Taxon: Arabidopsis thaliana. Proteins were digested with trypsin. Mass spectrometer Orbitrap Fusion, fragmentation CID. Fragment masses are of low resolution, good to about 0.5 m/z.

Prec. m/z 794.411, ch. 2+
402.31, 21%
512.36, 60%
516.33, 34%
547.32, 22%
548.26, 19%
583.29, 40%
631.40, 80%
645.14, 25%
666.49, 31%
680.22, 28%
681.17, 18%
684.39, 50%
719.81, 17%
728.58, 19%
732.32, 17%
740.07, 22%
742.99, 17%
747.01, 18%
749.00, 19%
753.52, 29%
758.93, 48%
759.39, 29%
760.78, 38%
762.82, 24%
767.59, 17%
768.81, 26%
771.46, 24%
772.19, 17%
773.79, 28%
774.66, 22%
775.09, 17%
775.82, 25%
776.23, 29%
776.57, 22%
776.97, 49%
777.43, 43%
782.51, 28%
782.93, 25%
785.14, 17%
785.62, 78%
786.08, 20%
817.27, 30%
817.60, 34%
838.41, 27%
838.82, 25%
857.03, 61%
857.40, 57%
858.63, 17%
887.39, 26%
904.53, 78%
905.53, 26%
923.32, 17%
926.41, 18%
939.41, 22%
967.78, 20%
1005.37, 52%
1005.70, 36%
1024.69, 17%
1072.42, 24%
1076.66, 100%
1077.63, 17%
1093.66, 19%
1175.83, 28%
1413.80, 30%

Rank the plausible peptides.
ADILVATSWDNQVR [confident, 99%]

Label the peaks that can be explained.
402.31 [y_3]; 512.36 [b_5]; 516.33 [y_4]; 583.29 [b_6]; 631.40 [y_5]; 645.14 [y_11++]; 666.49 [b_7-H2O]; 684.39 [b_7]; 753.52 [b_8-H2O]; 758.93 [y_13++]; 771.46 [b_8]; 785.62 [prec-H2O++]; 817.60 [y_6]; 887.39 [y_7-NH3]; 904.53 [y_7]; 905.53 [y_7 M+1]; 939.41 [b_9-H2O]; 1005.37 [y_8]; 1072.42 [b_10]; 1076.66 [y_9]; 1077.63 [y_9 M+1]; 1175.83 [y_10]; 1413.80 [b_13]

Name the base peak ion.
At m/z 1076.66: y_9, corresponding to the last 9 residues (ATSWDNQVR), charge 1+.